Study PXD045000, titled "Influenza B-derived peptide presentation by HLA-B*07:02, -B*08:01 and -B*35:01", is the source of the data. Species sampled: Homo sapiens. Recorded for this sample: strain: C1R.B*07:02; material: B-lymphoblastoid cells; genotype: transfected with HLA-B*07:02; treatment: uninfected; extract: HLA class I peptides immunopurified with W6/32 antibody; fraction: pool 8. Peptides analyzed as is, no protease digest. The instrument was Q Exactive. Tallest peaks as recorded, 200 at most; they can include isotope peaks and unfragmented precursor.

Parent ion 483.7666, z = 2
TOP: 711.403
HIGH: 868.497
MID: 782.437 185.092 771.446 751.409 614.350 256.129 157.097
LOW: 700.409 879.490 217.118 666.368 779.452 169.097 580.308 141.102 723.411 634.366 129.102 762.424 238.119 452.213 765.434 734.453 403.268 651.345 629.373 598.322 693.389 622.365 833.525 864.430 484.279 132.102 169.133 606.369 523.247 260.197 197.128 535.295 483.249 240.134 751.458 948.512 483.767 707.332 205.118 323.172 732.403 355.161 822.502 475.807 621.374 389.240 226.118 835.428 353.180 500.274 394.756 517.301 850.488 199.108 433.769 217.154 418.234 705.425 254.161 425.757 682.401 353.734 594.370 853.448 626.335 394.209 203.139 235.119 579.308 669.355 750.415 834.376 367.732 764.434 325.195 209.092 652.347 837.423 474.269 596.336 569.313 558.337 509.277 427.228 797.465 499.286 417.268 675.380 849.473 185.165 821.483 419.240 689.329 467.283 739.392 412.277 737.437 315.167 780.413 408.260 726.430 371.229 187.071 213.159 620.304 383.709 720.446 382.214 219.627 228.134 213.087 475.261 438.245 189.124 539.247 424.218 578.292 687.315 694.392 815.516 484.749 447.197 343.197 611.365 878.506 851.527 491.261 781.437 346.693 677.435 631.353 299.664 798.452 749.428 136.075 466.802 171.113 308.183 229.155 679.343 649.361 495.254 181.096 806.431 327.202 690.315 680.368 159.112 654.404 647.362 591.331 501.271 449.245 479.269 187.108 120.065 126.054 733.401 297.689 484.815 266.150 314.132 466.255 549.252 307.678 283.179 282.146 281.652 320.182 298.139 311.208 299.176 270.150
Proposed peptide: SPAPPQEKL
Conf.: high
PTMs: none
Intensity explained: 52%
Bonds covered: 8 of 8
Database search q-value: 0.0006
Protein's organism: Homo sapiens
Neutral mass: 965.519 Da
Stretches of unproven order: none
Assignments:
ion	m/z
y6	711.403
y7	782.437
b2	185.092
y5	614.350
b3	256.129
a2	157.097
y8	879.490
PA internal	169.097
PPQEK internal	580.308
PA-CO internal	141.102
b3-H2O	238.119
PPQE internal	452.213
y6-H2O	693.389
y1	132.102
y2	260.197
p++	483.767
b7	707.332
PPQ internal	323.172
PQE internal	355.161
y3	389.240
PQ internal	226.118
b8	835.428
b4	353.180
y4-NH3	500.274
y4	517.301
APPQ internal	394.209
y7-H2O	764.434
y5-H2O	596.336
y4-H2O	499.286
b7-H2O	689.329
y3-H2O	371.229
PAPPQE internal	620.304
a3	228.134
b6	578.292
y6-H2O 13C	694.392
PAPPQ internal	491.261
a7	679.343
b7-NH3	690.315
PAP internal	266.150
y5++	307.678
Likely also present: VPAAARAGAIA [z=2] - b2 197.128, y2 203.139, y6 558.337, y7 629.373, y8 700.409, b9 765.434, y9 771.446, y10 868.497